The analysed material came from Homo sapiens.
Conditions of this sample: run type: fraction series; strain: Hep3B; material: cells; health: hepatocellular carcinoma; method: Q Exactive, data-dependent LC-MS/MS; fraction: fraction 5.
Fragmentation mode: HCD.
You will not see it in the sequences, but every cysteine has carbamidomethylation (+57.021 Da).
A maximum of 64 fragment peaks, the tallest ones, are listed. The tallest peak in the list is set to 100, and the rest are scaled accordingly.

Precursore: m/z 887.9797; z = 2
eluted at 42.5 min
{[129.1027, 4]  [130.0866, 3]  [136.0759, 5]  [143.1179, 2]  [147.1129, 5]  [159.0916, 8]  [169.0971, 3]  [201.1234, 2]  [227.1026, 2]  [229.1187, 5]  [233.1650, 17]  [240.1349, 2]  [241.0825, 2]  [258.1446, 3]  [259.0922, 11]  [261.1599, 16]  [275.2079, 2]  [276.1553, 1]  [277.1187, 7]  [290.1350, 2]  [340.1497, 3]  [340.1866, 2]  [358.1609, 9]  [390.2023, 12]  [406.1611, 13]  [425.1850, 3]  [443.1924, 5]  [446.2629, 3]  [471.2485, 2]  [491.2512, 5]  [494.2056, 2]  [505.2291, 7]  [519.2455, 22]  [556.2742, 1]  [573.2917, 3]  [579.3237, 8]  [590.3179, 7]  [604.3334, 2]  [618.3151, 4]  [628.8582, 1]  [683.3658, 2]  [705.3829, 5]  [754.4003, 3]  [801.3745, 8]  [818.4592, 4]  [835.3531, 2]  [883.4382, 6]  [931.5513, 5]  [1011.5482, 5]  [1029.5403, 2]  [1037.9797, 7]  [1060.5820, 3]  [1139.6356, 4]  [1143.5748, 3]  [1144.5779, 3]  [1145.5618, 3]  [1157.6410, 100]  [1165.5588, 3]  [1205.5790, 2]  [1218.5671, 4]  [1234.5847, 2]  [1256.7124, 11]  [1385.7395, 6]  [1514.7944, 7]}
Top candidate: LFEEVPELLTEAEKK
Match confidence: secure
Mods: none; Chemical formula: C81H131N17O27; Calculated monoisotopic mass: 1773.9400 Da; Precursor mass error: +2.7 ppm; Explained intensity: 77%; From protein: Bifunctional purine biosynthesis protein ATIC (ATIC, P31939); Precursor neutral mass: 1773.945 Da
Ions assigned:
129.1027 y1-H2O
130.0866 y1-NH3
147.1129 y1
201.1234 int(EV-CO)
227.1026 int(PE)
229.1187 int(EV)
233.1650 a2
240.1349 int(EK-H2O)
241.0825 int(EE-H2O)
258.1446 int(EK)
259.0922 int(EE)
261.1599 b2
275.2079 y2
277.1187 int(FE)
340.1497 int(EEV-H2O)
340.1866 int(PEL)
358.1609 int(EEV)
390.2023 b3
406.1611 int(FEE)
491.2512 a4
505.2291 int(FEEV)
519.2455 b4
579.3237 y10 2+
590.3179 a5
604.3334 y5
618.3151 b5
628.8582 y11 2+
683.3658 int(PELLTE)
705.3829 y6
818.4592 y7
931.5513 y8
1060.5820 y9
1139.6356 y10-H2O
1157.6410 y10
1256.7124 y11
1385.7395 y12
1514.7944 y13